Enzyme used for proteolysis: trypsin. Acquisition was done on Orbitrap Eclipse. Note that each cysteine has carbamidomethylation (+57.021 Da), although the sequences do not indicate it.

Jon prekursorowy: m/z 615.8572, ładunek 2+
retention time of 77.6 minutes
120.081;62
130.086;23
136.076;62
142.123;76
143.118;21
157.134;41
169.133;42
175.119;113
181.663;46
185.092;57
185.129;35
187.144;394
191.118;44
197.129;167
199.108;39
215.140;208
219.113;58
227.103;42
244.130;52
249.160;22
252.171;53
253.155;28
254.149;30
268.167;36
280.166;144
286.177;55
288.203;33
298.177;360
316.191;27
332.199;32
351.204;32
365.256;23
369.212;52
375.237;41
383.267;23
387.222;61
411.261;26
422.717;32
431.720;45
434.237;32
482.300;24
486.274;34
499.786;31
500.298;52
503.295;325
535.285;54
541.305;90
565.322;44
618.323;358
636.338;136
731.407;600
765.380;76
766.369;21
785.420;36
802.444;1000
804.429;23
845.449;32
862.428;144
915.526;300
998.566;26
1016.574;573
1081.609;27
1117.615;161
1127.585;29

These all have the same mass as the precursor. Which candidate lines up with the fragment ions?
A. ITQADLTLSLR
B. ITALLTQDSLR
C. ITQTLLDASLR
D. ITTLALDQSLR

The answer is D, ITTLALDQSLR.

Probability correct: 0.99
Peak annotations:
ion	m/z
y7	802.444
y6	731.407
y9	1016.574
a2	187.144
b3-H2O	298.177
y5	618.323
y4	503.295
y8	915.526
b2	215.140
b2-H2O	197.129
y10	1117.615
y1	175.119
internal TTLA	387.222
internal TLA	286.177
y3	375.237
internal LA-CO	157.134
internal TLA-H2O	268.167
y7-NH3	785.420
internal LA	185.129
y4-NH3	486.274
y2	288.203
y9-H2O++	499.786
b3	316.191
y9-H2O	998.566
b4-H2O	411.261
b5-H2O	482.300
Another precursor seems to contribute: FALYSVSDTPETTTASR/3 at m/z 615.97, with b2 219.113, b3 332.199, y4 434.237, y5 535.285, y7 765.380, y8 862.428